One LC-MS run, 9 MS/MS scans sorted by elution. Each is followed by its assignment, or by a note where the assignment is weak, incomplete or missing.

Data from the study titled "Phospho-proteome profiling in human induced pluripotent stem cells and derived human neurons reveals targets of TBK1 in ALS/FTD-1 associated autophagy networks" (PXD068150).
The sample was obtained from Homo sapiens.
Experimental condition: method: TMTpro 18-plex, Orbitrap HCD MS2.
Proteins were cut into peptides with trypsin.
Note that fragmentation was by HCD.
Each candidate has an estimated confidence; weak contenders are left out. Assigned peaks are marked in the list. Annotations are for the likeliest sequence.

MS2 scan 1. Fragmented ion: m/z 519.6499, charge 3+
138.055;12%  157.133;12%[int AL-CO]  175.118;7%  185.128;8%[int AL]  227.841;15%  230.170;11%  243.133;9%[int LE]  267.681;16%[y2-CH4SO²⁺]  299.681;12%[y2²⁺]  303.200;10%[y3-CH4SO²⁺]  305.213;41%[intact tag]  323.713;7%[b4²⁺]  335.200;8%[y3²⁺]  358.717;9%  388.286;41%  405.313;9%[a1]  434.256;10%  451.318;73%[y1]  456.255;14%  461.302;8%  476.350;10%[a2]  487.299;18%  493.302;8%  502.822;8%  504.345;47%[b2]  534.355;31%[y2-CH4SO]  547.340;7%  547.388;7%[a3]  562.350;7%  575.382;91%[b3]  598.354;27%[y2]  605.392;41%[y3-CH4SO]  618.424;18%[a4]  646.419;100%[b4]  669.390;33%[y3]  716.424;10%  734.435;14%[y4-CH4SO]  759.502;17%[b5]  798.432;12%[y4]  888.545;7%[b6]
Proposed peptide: K[+304.2071]AAALEAM[+15.9949]K[+304.2071], probability 90%
Chemical formula: C56[13C]14H123N13[15N]4O19S
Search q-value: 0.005
Species: Homo sapiens
Order taken from the database: K1-A2

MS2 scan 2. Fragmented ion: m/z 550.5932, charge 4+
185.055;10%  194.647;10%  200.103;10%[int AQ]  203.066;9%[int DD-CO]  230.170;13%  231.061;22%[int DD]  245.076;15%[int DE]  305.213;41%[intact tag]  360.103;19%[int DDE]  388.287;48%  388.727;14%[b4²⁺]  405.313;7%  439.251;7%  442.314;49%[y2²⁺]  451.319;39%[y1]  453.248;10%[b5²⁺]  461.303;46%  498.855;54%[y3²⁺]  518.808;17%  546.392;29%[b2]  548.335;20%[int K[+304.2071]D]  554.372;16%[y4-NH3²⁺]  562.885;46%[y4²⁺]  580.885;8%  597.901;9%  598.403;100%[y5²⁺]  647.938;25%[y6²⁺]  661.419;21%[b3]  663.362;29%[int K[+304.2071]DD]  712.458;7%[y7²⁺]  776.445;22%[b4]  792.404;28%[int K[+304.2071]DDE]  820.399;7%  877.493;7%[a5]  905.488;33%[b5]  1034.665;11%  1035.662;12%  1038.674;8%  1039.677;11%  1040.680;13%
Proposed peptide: LK[+304.2071]DDEVAQLK[+304.2071]K[+304.2071], probability 99%
Chemical formula: C80[13C]21H174N18[15N]6O28
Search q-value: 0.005
Species: Homo sapiens
Order taken from the database: L1-K2

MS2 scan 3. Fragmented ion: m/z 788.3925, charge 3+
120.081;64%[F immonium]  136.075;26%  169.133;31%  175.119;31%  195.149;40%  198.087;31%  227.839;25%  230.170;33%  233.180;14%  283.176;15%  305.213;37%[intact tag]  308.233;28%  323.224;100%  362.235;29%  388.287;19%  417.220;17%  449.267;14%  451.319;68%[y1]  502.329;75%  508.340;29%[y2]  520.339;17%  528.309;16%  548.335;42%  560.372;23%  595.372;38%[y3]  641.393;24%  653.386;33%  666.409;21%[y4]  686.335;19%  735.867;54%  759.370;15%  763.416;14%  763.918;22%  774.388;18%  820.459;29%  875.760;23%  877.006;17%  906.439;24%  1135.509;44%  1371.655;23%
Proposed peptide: [+304.2071]-SVSS[+79.9663]ANTC[+57.0215]GIFSTASGK[+304.2071] isolated at M+1, probability 20%; alternatively [+304.2071]-SVS[+79.9663]SANTC[+57.0215]GIFSTASGK[+304.2071] isolated at M+1, probability 20%; alternatively [+304.2071]-SVSSANTC[+57.0215]GIFS[+79.9663]TASGK[+304.2071] isolated at M+1, probability 10%; alternatively none of these, probability 50%
Too few site-determining ions to place the modification firmly.

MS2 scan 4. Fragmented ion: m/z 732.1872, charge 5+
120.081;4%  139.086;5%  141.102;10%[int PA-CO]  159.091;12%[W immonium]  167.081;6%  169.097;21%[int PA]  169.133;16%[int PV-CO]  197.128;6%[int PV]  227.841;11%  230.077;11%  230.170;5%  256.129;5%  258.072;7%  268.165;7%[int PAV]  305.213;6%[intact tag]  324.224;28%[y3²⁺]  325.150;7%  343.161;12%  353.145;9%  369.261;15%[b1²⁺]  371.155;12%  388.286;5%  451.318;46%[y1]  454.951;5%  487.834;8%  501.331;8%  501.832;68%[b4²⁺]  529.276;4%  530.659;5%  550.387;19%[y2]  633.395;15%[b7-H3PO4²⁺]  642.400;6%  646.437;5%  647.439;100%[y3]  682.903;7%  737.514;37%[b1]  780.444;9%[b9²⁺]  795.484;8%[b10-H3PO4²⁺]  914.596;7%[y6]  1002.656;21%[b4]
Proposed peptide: [+304.2071]-K[+304.2071]PPAPPS[+79.9663]PVQSQSPSTNWS[+79.9663]PAVPVK[+304.2071] isolated at M+1, probability 45%; alternatively [+304.2071]-K[+304.2071]PPAPPS[+79.9663]PVQSQS[+79.9663]PSTNWSPAVPVK[+304.2071] isolated at M+1, probability 30%; alternatively [+304.2071]-K[+304.2071]PPAPPS[+79.9663]PVQSQSPS[+79.9663]TNWSPAVPVK[+304.2071] isolated at M+1, probability 5%; alternatively none of these, probability 20%
Too few site-determining ions to place the modification firmly.

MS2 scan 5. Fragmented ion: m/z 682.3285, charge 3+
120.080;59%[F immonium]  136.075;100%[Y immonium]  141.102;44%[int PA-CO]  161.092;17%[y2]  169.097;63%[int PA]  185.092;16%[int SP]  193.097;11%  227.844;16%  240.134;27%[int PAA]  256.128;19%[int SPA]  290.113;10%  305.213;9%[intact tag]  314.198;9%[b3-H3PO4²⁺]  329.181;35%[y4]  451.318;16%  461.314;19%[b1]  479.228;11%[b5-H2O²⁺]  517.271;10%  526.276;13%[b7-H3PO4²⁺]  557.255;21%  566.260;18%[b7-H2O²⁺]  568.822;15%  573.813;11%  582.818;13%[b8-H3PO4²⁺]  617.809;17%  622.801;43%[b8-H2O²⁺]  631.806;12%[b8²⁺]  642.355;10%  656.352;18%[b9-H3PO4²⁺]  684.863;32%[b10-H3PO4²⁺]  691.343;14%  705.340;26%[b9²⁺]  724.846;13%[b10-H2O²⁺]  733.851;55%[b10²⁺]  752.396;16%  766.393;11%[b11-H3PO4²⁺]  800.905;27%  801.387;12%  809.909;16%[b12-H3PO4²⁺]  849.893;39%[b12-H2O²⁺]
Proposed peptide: [+304.2071]-RPS[+79.9663]YSSSLFGYSPAAA, probability 35%; alternatively [+304.2071]-RPSYSSS[+79.9663]LFGYSPAAA, probability 25%; alternatively [+304.2071]-RPSYSS[+79.9663]SLFGYSPAAA, probability 20%; alternatively [+304.2071]-RPSYS[+79.9663]SSLFGYSPAAA, probability 15%
Too few site-determining ions to place the modification firmly.
Species: Homo sapiens

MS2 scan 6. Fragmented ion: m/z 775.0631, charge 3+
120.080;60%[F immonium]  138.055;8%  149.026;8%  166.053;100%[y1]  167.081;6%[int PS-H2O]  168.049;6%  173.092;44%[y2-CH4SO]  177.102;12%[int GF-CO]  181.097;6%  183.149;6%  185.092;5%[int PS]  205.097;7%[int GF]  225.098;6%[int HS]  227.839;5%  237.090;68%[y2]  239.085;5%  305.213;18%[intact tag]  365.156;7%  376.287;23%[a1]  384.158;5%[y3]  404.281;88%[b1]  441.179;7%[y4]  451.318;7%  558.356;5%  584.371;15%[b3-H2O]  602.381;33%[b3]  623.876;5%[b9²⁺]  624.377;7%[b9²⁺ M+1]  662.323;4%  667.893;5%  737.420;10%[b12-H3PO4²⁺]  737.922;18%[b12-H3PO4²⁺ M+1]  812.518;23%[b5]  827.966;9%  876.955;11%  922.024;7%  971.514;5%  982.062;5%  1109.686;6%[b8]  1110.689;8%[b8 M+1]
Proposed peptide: [+304.2071]-VPTPLPSIHSAS[+79.9663]PTLGFAM[+15.9949], probability 80%; alternatively [+304.2071]-VPTPLPSIHS[+79.9663]ASPTLGFAM[+15.9949], probability 15%
Too few site-determining ions to place the modification firmly.
Species: Homo sapiens

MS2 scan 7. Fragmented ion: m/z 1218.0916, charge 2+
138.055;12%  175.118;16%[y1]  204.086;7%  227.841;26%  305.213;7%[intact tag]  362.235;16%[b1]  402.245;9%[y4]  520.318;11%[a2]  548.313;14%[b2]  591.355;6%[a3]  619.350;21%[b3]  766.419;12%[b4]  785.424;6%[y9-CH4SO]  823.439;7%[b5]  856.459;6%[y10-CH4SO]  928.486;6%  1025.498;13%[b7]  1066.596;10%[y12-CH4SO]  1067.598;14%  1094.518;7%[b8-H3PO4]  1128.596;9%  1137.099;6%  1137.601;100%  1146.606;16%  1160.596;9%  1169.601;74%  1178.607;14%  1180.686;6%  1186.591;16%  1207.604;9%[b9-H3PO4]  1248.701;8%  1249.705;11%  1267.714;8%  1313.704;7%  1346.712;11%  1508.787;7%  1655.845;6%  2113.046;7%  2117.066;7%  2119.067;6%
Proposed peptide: [+304.2071]-GWAFGSN[+0.9840]S[+79.9663]LPIAGSVGM[+15.9949]GVAR, probability 80%; alternatively none of these, probability 20%

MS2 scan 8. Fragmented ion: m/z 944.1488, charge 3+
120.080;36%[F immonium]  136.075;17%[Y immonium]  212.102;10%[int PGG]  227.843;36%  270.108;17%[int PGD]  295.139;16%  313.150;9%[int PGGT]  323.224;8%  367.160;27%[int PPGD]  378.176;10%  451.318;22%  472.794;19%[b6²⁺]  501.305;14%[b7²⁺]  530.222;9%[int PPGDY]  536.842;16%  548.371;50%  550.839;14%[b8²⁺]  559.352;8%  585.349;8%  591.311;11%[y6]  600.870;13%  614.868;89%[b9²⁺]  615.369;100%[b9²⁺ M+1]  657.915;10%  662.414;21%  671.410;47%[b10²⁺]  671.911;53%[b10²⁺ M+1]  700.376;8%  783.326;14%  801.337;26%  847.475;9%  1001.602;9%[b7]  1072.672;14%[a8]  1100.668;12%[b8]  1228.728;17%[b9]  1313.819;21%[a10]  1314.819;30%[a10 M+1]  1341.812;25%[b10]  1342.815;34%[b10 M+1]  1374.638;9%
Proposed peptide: [+304.2071]-RVVLGDGVQLPPGDYSTT[+79.9663]PGGTLF, probability 40%; alternatively [+304.2071]-RVVLGDGVQLPPGDYS[+79.9663]TTPGGTLF, probability 20%; alternatively [+304.2071]-RVVLGDGVQLPPGDY[+79.9663]STTPGGTLF, probability 20%; alternatively [+304.2071]-RVVLGDGVQLPPGDYST[+79.9663]TPGGTLF, probability 10%
Too few site-determining ions to place the modification firmly.
Species: Homo sapiens

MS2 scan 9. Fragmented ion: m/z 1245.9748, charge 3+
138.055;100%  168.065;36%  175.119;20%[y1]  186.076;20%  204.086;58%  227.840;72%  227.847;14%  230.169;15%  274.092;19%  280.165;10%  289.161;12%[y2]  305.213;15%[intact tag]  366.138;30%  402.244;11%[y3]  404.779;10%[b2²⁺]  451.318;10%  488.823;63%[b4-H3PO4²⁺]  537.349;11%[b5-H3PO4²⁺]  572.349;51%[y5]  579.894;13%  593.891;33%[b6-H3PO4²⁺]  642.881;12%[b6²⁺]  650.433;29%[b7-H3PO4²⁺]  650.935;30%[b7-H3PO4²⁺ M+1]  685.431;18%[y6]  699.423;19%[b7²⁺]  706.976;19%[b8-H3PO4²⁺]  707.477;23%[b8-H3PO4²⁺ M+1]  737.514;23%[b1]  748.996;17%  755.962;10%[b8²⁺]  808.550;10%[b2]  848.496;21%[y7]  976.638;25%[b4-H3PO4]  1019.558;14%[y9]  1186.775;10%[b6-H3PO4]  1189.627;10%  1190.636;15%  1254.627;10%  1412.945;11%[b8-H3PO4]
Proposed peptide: [+304.2071]-K[+304.2071]AVS[+79.9663]PLLLTTTNSSEGLS[+79.9663]M[+15.9949]GNYIGLINR isolated at M+2, probability 30%; alternatively [+304.2071]-K[+304.2071]AVS[+79.9663]PLLLTTTNSS[+79.9663]EGLSM[+15.9949]GNYIGLINR isolated at M+2, probability 25%; alternatively [+304.2071]-K[+304.2071]AVS[+79.9663]PLLLTTTNS[+79.9663]SEGLSM[+15.9949]GNYIGLINR isolated at M+2, probability 20%; alternatively [+304.2071]-K[+304.2071]AVS[+79.9663]PLLLTTT[+79.9663]NSSEGLSM[+15.9949]GNYIGLINR isolated at M+2, probability 10%
Too few site-determining ions to place the modification firmly.
Species: Homo sapiens